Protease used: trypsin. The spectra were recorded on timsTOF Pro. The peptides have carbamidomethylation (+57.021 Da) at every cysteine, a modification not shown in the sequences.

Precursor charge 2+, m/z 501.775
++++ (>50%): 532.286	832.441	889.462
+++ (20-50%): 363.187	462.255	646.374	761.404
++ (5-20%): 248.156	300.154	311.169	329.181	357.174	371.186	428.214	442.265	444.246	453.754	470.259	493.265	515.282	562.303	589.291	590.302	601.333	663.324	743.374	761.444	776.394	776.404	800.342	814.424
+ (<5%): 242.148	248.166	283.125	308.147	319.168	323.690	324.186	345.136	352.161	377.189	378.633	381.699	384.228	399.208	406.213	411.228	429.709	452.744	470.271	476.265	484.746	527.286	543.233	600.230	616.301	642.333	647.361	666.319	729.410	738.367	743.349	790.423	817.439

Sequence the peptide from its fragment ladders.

A neutral mass of 1001.535 Da follows from the precursor at m/z 501.775 with charge 2+.

y series, read from the C-terminus, beginning at water plus a proton (19.018):
y2 248.156: +229.138 = a mass that would fit K + T
y3 363.187: +115.031 = D
y4 462.255: +99.068 = V
y6 646.374: +184.119 = a mass that would fit A + L/I
y7 761.404: +115.030 = D
y8 832.441: +71.037 = A
y9 889.462: +57.021 = G
Between the last y ion and the whole peptide (MH+): 113.08 = L/I

b ladder, read from the N-terminal end, beginning with a proton (1.007):
b ion 242.148: +241.141 = a mass that would fit L/I + Q
b ion 357.174: +115.026 = D
b ion 470.259: +113.085 = L/I

From b 470.259, y 462.255 and the neutral mass: 71.04 = A

The steps fix LGADLAVD[229.138 Da], where a mass stands for residues that they leave open. Any L could be I.

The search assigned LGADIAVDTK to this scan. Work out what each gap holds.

229.138 Da is TK, whose residues add up to 229.143.
Whole peptide: calculated 1001.539 Da, measured 1001.535.

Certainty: confident
Matched peaks:
889.462	y9
832.441	y8
761.404	y7
363.187	y3
462.255	y4
646.374	y6
357.174	b4
248.156	y2
442.265	a5
493.265	precursor-NH3 2+
444.246	y4-H2O
814.424	y8-H2O
470.259	b5
329.181	a4
300.154	int(ADI)
515.282	y5-H2O
323.690	y6 2+
242.148	b3